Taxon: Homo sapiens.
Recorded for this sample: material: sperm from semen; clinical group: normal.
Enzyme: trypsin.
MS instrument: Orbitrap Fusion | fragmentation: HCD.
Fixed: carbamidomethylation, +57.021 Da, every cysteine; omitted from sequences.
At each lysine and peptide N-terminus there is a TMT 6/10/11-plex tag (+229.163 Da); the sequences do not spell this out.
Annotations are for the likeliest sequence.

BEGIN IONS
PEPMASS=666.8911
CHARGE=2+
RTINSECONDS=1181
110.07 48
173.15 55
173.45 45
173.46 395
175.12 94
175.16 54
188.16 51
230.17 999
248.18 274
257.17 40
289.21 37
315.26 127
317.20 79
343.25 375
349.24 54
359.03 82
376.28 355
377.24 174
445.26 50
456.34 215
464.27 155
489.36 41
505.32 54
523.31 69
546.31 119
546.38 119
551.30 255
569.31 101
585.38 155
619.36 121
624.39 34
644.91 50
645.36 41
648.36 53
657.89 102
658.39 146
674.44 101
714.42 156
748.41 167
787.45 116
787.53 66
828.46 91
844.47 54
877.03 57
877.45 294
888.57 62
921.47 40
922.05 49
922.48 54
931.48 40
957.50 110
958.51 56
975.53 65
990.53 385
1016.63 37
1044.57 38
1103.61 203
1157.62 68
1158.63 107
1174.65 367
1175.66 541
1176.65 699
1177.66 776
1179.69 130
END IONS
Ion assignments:
- y1, 376.28
- y2, 505.32
- y3, 619.36
- y4, 748.41
- y5, 877.45
- y6, 990.53
- b1, 343.25
- b2, 456.34
- b3, 585.38
- b4, 714.42
- b5, 828.46
- a1, 315.26
- prec-H2O(2+), 657.89
- tag ion, 230.17
- prec-H2O(2+) 13C, 658.39
Top candidate: LIEENEK (confident)
Modifications: only the fixed ones; Chemical formula: C53[13C]8H103N11[15N]2O19; Theoretical neutral mass: 1331.7702 Da; Mass error: -1.9 ppm; Intensity explained: 37%; Neutral mass: 1331.768 Da; Order taken from the database: none